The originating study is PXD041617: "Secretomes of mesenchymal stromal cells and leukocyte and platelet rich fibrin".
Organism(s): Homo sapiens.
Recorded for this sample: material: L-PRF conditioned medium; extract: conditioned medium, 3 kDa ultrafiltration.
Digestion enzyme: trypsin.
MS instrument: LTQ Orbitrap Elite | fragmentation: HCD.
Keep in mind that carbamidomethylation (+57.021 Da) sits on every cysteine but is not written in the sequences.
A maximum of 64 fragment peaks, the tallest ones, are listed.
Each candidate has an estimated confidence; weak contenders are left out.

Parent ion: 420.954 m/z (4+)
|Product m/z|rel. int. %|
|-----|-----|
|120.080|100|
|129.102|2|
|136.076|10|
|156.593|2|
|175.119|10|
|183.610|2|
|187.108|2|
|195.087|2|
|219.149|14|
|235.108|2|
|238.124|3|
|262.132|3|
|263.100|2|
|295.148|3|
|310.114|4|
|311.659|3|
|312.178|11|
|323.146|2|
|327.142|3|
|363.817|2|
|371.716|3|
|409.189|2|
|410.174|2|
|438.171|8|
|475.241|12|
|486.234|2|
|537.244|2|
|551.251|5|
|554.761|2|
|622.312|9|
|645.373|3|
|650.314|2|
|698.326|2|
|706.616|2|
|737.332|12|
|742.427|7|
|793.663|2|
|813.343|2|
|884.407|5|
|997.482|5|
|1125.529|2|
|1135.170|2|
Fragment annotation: 175.119 -> y1, 312.178 -> y2, 156.593 -> y2 2+, 475.241 -> y3, 238.124 -> y3 2+, 622.312 -> y4, 311.659 -> y4 2+, 737.332 -> y5, 884.407 -> y6, 997.482 -> y7, 295.148 -> y2-NH3, 554.761 -> y8-NH3 2+, 219.149 -> a2, 195.087 -> internal-GH, 310.114 -> internal-DGH, 323.146 -> internal-GHQ, 410.174 -> internal-FDF, 438.171 -> internal-DGHQ, 120.080 -> Imm-F, 136.076 -> Imm-Y
Ranked matches:
1) FVDGHQLFDFYHR | high, 99%
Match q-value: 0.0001
Protein match: Galectin-related protein (LGALSL, Q3ZCW2)
Species: Homo sapiens
Peptide ends: one end was not made by the enzyme